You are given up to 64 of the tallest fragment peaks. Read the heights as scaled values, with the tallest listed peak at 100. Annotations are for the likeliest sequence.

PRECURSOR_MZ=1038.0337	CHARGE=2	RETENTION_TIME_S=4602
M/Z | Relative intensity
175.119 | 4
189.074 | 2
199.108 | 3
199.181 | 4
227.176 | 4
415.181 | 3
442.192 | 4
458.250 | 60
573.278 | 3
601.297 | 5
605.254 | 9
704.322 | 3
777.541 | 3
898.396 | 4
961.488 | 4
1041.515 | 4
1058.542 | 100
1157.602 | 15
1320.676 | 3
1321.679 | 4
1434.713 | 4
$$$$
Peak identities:
  175.119 y1
  458.250 y3
  573.278 y4
  961.488 y7
  1058.542 y8
  1157.602 y9
  1320.676 y10
  1434.713 y11
  227.176 b2
  1041.515 y8-NH3
  199.181 a2
  199.108 internal PT
  415.181 internal SPTE
  442.192 internal PTEN
  601.297 internal PPYKD
  605.254 internal PTENY
  704.322 internal PTENYV
  1321.679 y10 13C
First choice: LLSPTENYVPPYKDPWR
Certainty: 99%
Competing matches: -
Calculated mass: 2074.0524 Da; Error: +0.2 ppm; Explained intensity: 96%; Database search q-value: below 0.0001; Species: Cajanus cajan; Observed mass: 2074.053 Da; Order not fixed by the main ion series: S3-E6, P11-K13, P15-W16

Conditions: organism=Cajanus cajan. Sample details: material: leaf. Protein digestion was performed with trypsin. What were the spectra measured on? Q Exactive HF.